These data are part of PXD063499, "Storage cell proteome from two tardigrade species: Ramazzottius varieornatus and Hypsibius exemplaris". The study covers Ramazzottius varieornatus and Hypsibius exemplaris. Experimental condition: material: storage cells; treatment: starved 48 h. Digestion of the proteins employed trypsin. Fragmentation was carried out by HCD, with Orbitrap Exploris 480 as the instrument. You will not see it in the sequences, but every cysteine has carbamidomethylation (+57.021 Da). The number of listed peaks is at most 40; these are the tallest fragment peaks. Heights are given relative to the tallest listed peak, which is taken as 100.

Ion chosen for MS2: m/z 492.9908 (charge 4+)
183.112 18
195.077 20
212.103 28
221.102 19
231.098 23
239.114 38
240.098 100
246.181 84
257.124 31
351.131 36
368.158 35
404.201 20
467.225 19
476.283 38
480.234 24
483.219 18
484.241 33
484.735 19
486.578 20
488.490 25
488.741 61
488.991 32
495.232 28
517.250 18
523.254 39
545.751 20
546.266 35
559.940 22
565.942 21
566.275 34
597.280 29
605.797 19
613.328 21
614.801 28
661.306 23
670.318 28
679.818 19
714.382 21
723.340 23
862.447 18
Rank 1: QQQQVEHTEFTHTEVK
ID confidence: good, 90%
Molecular formula: C84H129N25O30
Intensity explained: 57%
Bonds covered: 6 of 15
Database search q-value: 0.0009
Ions assigned:
183.112 18 unknown
195.077 20 unknown
212.103 28 unknown
221.102 19 unknown
231.098 23 TE internal
239.114 38 b2-H2O
240.098 100 b2-NH3
246.181 84 y2
257.124 31 b2
351.131 36 unknown
368.158 35 b3-NH3
404.201 20 unknown
467.225 19 VEHT internal
476.283 38 unknown
480.234 24 unknown
483.219 18 unknown
484.241 33 unknown
484.735 19 unknown
486.578 20 unknown
488.490 25 prec-H2O^4+
488.741 61 prec-NH3^4+
488.991 32 prec-NH3^4+ 13C
495.232 28 b4-H2O
517.250 18 unknown
523.254 39 unknown
545.751 20 b9-H2O^2+
546.266 35 y9^2+
559.940 22 unknown
565.942 21 unknown
566.275 34 unknown
597.280 29 unknown
605.797 19 y10-H2O^2+
613.328 21 y5
614.801 28 y10^2+
661.306 23 unknown
670.318 28 y11-H2O^2+
679.818 19 unknown
714.382 21 y6
723.340 23 b6-H2O
862.447 18 unknown